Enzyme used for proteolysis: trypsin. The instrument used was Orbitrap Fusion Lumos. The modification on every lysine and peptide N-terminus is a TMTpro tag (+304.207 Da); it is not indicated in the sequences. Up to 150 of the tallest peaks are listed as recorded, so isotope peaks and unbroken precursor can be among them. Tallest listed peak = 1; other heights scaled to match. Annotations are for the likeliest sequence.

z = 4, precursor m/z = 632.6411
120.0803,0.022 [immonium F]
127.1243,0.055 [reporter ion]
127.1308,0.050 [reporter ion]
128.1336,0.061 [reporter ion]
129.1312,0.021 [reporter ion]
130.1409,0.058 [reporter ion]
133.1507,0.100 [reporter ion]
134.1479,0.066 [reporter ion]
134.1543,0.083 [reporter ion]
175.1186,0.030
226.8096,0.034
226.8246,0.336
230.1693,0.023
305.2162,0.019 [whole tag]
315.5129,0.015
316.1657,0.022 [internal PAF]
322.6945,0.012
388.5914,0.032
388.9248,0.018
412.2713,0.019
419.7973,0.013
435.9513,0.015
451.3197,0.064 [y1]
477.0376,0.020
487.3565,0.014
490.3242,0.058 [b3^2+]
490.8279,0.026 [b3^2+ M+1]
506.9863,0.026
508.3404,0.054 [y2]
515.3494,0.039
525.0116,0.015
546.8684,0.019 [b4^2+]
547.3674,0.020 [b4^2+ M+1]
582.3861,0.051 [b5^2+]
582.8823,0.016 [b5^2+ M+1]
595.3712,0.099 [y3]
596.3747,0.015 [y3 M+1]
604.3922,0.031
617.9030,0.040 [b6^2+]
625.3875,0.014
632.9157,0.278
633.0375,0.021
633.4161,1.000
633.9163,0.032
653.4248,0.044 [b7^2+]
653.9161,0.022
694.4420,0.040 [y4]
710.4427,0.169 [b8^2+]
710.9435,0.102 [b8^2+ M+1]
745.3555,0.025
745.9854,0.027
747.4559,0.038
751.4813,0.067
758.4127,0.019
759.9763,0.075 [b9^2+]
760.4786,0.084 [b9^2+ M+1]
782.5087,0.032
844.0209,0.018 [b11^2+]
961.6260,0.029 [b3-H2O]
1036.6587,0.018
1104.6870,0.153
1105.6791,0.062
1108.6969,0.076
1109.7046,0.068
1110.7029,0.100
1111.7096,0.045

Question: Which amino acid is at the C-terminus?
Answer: Lysine, i.e. K.

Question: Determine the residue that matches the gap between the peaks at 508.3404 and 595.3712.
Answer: The step is 87.0308; serine (S) has residue mass 87.0320 and matches it.

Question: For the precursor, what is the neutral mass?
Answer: M = (m/z − 1.00728) × 4 = 2526.535 Da.

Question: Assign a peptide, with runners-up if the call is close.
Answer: EIKIAAANVPAFVSGK
Conf.: 0.99

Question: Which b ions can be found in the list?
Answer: b3, b4, b5, b6, b7, b8, b9 and b11.

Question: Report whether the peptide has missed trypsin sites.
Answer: 1, C-terminal to K3.

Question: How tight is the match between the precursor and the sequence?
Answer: That is an error of -0.1 ppm, since the calculated m/z is 632.6412.

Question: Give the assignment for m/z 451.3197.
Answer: It is y1 at m/z 451.3197: the last residue (K), charge 1+.